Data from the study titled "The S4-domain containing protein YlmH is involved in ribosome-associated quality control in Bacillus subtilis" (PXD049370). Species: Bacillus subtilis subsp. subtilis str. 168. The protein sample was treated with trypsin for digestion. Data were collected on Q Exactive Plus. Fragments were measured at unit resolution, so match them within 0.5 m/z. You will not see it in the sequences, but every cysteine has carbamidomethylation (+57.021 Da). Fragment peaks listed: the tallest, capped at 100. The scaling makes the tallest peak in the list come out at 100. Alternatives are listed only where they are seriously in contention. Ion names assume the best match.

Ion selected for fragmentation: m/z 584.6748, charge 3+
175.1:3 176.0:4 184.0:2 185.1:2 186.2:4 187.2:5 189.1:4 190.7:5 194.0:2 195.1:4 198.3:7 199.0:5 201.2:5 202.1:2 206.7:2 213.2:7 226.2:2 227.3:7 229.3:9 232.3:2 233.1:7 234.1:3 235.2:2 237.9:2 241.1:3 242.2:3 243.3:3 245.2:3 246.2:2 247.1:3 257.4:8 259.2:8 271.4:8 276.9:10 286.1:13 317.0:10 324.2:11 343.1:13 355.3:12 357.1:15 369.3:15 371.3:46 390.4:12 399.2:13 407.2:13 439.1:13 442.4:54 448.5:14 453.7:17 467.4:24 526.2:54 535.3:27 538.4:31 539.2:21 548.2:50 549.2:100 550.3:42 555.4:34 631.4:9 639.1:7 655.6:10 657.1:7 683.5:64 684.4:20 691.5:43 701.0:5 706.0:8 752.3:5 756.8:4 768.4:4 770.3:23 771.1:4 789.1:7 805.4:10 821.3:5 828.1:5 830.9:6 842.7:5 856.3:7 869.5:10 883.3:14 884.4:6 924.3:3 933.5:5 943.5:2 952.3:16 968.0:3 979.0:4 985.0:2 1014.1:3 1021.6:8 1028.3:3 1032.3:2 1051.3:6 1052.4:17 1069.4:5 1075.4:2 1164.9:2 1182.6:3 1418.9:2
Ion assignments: 175.1 -> y1; 371.3 -> y3; 683.5 -> y6; 869.5 -> y8; 548.2 -> y10++; 213.2 -> b2; 439.1 -> b4; 526.2 -> b5; 883.3 -> b8; 535.3 -> b10++; 1182.6 -> b11; 691.5 -> b13++; 195.1 -> b2-H2O; 752.3 -> b7-H2O; 442.4 -> y4 or b8++; 770.3 -> b7 or y14++; 684.4 -> y6 isotope; 884.4 -> b8 isotope
Suggested sequence: [+26.0157]-EGLLSMLLSVLQAPVR
Estimated confidence: high
PTMs: an acetaldehyde adduct on the N-terminus
Monoisotopic mass: 1751.0015 Da
Error: +0.6 ppm
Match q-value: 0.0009
Species: Bacillus subtilis
Observed mass: 1751.003 Da